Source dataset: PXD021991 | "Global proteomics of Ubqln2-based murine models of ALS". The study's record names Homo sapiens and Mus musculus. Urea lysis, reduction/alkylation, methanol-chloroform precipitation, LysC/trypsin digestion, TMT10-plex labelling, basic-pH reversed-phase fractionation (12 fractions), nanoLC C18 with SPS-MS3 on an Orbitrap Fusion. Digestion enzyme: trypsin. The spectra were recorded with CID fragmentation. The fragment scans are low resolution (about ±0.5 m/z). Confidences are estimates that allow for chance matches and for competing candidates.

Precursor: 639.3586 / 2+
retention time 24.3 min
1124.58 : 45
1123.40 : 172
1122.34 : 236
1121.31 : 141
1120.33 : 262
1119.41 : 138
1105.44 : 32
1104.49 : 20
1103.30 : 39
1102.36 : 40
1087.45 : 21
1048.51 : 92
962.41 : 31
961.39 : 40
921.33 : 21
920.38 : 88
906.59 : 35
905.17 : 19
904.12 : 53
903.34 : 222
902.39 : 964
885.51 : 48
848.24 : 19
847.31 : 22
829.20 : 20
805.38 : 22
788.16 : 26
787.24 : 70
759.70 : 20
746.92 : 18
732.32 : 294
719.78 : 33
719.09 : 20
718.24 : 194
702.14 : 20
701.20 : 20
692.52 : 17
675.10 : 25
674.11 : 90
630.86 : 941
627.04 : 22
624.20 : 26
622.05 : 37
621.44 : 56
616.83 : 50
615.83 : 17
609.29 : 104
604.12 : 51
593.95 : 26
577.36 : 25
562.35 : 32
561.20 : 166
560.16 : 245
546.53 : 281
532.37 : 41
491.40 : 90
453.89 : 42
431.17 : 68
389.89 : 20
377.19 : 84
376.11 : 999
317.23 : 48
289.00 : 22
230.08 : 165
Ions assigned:
- 376.11: y1
- 902.39: b6
- 560.16: b3
- 903.34: b6 M+1
- 718.24: y4
- 674.11: b4
- 491.40: y2
- 377.19: y1 M+1
- 787.24: b5
- 431.17: b2
- 604.12: y3
- 317.23: b1
- 961.39: y6
- 962.41: y6 M+1
- 788.16: b5 M+1
- 675.10: b4 M+1
- 847.31: y5
- 289.00: a1
- 829.20: y5-H2O
- 701.20: y4-NH3
- 719.09: y4 M+1
Proposed peptides:
1. (tmt)-SNENLDK(tmt), probability 0.99
PTMs: a TMT 6/10/11-plex tag on the N-terminus and a TMT 6/10/11-plex tag on K7
Monoisotopic mass: 1276.7029 Da
Mass error: -0.2 ppm
Intensity explained: 46%
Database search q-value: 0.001
Precursor neutral mass: 1276.703 Da